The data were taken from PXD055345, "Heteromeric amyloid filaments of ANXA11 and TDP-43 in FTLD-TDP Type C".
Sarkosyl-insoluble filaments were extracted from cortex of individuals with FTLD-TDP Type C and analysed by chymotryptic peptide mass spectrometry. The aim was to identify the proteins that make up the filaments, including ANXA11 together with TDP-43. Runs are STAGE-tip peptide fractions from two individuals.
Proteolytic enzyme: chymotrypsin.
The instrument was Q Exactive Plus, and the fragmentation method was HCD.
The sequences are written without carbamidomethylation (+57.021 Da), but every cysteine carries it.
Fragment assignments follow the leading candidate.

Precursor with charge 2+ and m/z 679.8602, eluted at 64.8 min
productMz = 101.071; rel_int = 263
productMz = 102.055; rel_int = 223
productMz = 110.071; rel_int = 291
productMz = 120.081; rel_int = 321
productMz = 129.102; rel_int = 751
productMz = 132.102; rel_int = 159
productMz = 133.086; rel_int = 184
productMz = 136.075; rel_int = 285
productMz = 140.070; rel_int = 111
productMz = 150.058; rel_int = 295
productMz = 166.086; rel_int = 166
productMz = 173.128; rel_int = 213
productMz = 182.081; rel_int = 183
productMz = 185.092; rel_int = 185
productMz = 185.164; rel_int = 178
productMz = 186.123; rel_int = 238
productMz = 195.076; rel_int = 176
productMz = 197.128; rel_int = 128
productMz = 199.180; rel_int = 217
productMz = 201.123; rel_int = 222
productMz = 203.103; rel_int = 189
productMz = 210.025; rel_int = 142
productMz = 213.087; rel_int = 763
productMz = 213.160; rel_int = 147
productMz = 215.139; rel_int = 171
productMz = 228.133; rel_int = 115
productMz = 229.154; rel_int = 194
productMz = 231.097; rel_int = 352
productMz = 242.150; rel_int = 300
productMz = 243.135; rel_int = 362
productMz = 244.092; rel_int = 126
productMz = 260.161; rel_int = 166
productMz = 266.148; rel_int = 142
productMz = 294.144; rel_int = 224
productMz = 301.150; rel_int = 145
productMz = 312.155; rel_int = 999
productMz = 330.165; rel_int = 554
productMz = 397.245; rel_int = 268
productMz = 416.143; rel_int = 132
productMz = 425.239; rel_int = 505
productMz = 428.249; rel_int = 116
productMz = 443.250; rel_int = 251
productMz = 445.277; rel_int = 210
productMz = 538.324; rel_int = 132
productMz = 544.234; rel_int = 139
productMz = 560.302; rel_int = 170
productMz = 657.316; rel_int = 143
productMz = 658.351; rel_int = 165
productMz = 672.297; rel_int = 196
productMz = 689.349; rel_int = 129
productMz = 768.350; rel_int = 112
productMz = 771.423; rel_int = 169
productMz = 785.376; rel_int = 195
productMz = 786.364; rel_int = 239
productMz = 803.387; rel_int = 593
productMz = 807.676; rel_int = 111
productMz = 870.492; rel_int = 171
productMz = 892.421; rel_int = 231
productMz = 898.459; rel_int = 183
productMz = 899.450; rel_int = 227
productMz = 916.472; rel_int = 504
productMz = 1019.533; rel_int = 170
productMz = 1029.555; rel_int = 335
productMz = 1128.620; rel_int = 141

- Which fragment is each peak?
  132.102,y1+ +L
260.161,y2+ +Q
445.277,y4+ +GK
560.302,y5+ +D
689.349,y6+ +E
803.387,y7+ +N
916.472,y8+ +L
1029.555,y9+ +L
1128.620,y10+ +V
231.097,b2+ +ET
330.165,b3+ +V
443.250,b4+ +L
242.150,y2-H2O+
243.135,y2-NH3+
428.249,y4-NH3+
785.376,y7-H2O+
786.364,y7-NH3+
898.459,y8-H2O+
899.450,y8-NH3+
213.087,b2-H2O+
312.155,b3-H2O+
425.239,b4-H2O+
538.324,b5-H2O+
102.055,a1+
203.103,a2+
173.128,internal-TV-CO
185.164,internal-VL-CO
186.123,internal-GK
201.123,internal-TV
213.160,internal-VL
228.133,internal-LN
244.092,internal-NE
301.150,internal-DGK
416.143,internal-NEDG
101.071,imm Q

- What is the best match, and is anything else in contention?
  ETVLLNEDGKQL
Certainty: 0.99

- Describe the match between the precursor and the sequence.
  m/z calculated: 679.8617. Resulting error: -2.3 ppm.

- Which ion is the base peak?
  m/z 312.155: b3-H2O+, the first 3 residues (ETV), charge 1+ after loss of water.